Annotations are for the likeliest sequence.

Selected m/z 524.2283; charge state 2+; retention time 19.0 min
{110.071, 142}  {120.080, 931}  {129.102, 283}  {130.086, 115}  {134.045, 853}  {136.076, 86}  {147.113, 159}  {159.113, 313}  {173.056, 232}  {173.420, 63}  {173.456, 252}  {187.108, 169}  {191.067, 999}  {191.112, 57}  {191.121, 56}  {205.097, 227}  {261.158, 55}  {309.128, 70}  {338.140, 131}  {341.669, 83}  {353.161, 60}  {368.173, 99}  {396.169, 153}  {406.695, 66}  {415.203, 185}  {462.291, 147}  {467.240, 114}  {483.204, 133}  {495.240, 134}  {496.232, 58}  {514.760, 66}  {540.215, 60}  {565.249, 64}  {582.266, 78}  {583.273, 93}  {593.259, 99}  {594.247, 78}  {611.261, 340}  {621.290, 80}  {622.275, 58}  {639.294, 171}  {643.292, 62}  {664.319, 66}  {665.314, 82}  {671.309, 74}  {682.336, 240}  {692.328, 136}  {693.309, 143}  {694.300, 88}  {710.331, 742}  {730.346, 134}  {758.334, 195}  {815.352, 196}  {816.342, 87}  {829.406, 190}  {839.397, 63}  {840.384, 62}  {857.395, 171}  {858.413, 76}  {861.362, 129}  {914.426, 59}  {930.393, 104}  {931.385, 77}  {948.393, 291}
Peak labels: H immonium at 110.071, F immonium at 120.080, y1 at 134.045, a2 at 159.113, y2-H2O at 173.056, b2 at 187.108, y2 at 191.067, y3 at 338.140, internal HSGA at 353.161, internal SGNH at 396.169, a5 at 467.240, b5 at 495.240, b6-NH3 at 565.249, b6 at 582.266, b7-H2O at 621.290, b7-NH3 at 622.275, b7 at 639.294, a8 at 682.336, b8-H2O at 692.328, b8-NH3 at 693.309, b8 at 710.331, a9 at 829.406, b9-H2O at 839.397, b9-NH3 at 840.384, b9 at 857.395, y9 at 861.362, b10 at 914.426, y10-H2O at 930.393, y10 at 948.393
Likeliest peptide: VSGNHSGAFGD, probability 0.99
Modified residues: none
Elemental formula: C43H62N14O17
Precursor error: +0.3 ppm
Backbone bonds with an ion: 8 of 10
Cleavage: one end was not made by the enzyme

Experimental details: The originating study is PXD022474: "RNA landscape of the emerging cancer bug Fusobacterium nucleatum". Source organism: Fusobacterium nucleatum subsp. nucleatum ATCC 23726. The sample: strain: ATCC 23726. Digestion of the proteins employed trypsin. The fragmentation method was HCD, and the measurements were made on Orbitrap Fusion.